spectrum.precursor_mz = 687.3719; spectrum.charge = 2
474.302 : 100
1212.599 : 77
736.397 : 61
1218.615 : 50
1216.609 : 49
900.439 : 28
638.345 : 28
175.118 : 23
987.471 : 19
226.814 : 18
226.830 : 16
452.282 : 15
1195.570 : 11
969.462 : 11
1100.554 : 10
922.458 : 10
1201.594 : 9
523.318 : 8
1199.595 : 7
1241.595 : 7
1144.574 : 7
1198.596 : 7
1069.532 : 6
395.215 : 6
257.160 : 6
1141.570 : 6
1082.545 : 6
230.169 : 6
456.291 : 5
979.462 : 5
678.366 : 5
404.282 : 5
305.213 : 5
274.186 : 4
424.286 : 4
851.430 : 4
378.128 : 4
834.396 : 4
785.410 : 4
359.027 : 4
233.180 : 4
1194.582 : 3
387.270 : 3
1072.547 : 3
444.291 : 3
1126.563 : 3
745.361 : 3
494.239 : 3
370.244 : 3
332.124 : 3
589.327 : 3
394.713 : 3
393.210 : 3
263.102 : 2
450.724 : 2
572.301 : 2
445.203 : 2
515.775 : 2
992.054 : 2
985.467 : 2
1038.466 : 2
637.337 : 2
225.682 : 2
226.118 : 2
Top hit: [TMTpro]-FADFDSLVR
Confidence: high, 99%
Theoretical neutral mass: 1372.7312 Da; Precursor mass error: -1.4 ppm; Matched intensity: 52%; Bond coverage: 8 of 8; From protein: 3-hxdroxyacyl-CoA dehydrogenase (Bd2691, Q6MJS7); Location: 47-55; Stretches of unproven order: none
Assigned peaks:
- y1, 175.118
- y2, 274.186
- y3, 387.270
- y4, 474.302
- y5, 589.327
- y6, 736.397
- y7, 851.430
- y8, 922.458
- b1, 452.282
- b2, 523.318
- b3, 638.345
- b4, 785.410
- b5, 900.439
- b6, 987.471
- b7, 1100.554
- y2-17, 257.160
- y3-17, 370.244
- y4-18, 456.291
- y5-17, 572.301
- y7-17, 834.396
- b6-18, 969.462
- b7-18, 1082.545
- a1, 424.286
- precursor-18^2, 678.366
- int(DF), 263.102
- int(DFD), 378.128
- whole tag, 305.213

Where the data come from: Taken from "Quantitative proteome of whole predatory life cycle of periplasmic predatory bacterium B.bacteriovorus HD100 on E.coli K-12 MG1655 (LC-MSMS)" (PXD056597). The biological source of the sample is Bdellovibrio bacteriovorus HD100. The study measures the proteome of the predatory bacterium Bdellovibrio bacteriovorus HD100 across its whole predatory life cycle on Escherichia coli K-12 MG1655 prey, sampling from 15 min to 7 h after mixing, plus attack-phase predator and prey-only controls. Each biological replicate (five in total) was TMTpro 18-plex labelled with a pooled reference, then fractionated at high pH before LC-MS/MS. Sample conditions: strain: HD100 and K-12 MG1655; material: cell pellet; genotype: wild type; medium: Ca/HEPES buffer. The protease here was trypsin. Data acquired on Orbitrap Fusion Lumos.